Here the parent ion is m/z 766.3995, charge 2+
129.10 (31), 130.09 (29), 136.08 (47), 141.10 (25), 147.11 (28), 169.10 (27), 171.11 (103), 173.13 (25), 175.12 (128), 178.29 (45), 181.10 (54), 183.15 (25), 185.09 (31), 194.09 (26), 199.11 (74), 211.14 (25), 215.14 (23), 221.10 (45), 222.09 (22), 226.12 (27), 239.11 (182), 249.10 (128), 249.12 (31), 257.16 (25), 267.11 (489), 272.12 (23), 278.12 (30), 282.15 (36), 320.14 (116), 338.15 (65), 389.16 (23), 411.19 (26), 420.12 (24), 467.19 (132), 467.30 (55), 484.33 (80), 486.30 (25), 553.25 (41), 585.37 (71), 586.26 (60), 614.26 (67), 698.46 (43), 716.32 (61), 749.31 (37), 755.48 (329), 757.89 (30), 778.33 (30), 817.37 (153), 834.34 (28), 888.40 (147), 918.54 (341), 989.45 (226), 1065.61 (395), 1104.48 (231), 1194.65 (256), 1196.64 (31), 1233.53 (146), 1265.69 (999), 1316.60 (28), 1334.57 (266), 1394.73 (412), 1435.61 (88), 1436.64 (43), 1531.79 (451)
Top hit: HEAEFYGITPLVR (very strong, 99%)
Molecular formula: C71H106N18O20
Peak assignments: 136.08 imm. Y | 171.11 int(GI) | 175.12 y1 | 181.10 int(TP-H2O) | 183.15 int(PL-CO) | 199.11 int(TP) | 211.14 int(PL) | 239.11 a2 | 249.10 b2-H2O | 257.16 y2-NH3 | 267.11 b2 | 320.14 b3-H2O | 338.15 b3 | 389.16 b6++ | 467.19 b4 | 467.30 y4-NH3 | 484.33 y4 | 585.37 y5 | 586.26 a5 | 614.26 b5 | 698.46 y6 | 755.48 y7 | 757.89 precursor-NH3++ | 834.34 b7 | 918.54 y8 | 1065.61 y9 | 1194.65 y10 | 1265.69 y11 | 1394.73 y12 | 1531.79 precursor

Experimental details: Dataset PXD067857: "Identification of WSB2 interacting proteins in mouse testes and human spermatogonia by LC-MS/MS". Organisms in this study: Homo sapiens and Mus musculus. Recorded for this sample: material: spermatogonia cell line lysate; treatment: anti-WSB2 pull-down. The digest was prepared with trypsin. Instrument = Orbitrap Fusion Lumos. Fragments with a clear isotope pattern were recalculated as singly charged ions.